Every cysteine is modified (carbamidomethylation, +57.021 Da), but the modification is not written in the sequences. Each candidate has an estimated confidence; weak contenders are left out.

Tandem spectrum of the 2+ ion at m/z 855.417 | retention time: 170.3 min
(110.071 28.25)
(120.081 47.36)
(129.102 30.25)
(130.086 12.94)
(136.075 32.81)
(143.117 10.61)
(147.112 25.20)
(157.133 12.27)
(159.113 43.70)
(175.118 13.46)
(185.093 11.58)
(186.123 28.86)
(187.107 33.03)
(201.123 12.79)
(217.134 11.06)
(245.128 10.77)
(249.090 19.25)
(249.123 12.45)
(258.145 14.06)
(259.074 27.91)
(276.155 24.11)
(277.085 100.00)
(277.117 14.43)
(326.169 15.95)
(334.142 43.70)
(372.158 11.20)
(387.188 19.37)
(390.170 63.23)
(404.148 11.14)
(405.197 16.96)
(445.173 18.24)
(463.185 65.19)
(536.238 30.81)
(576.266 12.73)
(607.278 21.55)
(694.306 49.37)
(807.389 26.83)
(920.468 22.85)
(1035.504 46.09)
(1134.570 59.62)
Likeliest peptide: SVM[Oxidation]EIVDLISAMEEK
Est. probability: 99%
Not ruled out: none
Modifications: oxidation on M3
Formula: C72H124N16O27S2
Theoretical neutral mass: 1708.8263 Da
Explained intensity: 77%
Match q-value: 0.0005
Interpreted peaks:
129.10	y1-H2O
130.09	y1-NH3
147.11	y1
159.11	a2
187.11	b2
201.12	internal-IS
249.09	internal-M[Oxidation]E-CO
258.15	y2-H2O
259.07	internal-M[Oxidation]E-H2O
276.16	y2
277.09	internal-M[Oxidation]E
334.14	b3
372.16	internal-M[Oxidation]EI-H2O
387.19	y3-H2O
390.17	internal-M[Oxidation]EI
405.20	y3
445.17	b4-H2O
463.19	b4
536.24	y4
576.27	b5
607.28	y5
694.31	y6
807.39	y7
920.47	y8
1035.50	y9
1134.57	y10

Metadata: The peptides come from proteins digested with trypsin. These are HCD spectra acquired on Q Exactive.